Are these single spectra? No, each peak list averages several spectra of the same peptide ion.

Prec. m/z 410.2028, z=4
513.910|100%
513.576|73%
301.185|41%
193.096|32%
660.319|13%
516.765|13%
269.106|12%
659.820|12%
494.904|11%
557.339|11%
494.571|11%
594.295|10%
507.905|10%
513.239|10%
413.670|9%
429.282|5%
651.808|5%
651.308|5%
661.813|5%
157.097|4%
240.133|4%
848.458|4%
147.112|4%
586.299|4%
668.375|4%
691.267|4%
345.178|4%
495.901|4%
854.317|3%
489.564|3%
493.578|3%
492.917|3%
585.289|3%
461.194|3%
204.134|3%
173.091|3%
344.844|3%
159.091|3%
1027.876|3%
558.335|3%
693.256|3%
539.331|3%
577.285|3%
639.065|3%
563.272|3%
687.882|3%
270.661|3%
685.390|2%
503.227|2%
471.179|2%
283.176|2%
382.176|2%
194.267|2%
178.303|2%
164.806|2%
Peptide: VGYM(+15.99)HWYQQKPGK, low, 55%; VGYMHW(+15.99)YQQKPGK, very low, 30%; VGYMH(+15.99)WYQQKPGK, very low, 15%
Fragment ions (best match):
- 147.112: y1
- 157.097: b2
- 159.091: W immonium
- 204.134: y2
- 270.661: y5-NH3^2+
- 283.176: y3-H2O
- 301.185: y3
- 429.282: y4
- 471.179: int M(+15.99)HW
- 494.571: y11^3+
- 494.904: y11^3+ iso1
- 513.576: y12^3+
- 513.910: y12^3+ iso1
- 557.339: y5
- 558.335: y5 iso1
- 586.299: y9^2+
- 651.308: y10-NH3^2+
- 651.808: y10-NH3^2+ iso1
- 659.820: y10^2+
- 660.319: y10^2+ iso1
- 668.375: y6-NH3
- 685.390: y6
- 848.458: y7

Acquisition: Which fragmentation method? HCD.